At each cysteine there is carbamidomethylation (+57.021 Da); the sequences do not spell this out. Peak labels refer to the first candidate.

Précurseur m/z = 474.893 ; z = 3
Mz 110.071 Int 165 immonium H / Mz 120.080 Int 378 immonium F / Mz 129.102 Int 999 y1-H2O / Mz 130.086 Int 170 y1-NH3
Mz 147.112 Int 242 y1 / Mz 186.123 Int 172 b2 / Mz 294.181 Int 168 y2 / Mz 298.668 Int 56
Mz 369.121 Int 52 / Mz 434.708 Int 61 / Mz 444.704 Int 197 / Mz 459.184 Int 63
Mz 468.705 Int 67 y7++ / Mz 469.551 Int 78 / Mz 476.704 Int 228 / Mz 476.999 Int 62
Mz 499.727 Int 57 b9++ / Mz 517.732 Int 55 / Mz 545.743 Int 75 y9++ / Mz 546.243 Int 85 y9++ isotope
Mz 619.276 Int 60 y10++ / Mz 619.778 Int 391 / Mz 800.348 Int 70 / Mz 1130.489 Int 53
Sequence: GKFGPHQDMMFK, confident, 99%
Calculated monoisotopic mass: 1421.6584 Da
Explained intensity: 66%
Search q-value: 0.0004
Protein's organism: Escherichia coli
Observed mass: 1421.657 Da
Order not shown by the fragments: G1-K2, G4-P5, H6-M9

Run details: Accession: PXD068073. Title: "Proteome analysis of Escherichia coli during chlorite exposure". The biological material was derived from Escherichia coli. Digestion was done with trypsin. Instrument | Orbitrap Astral.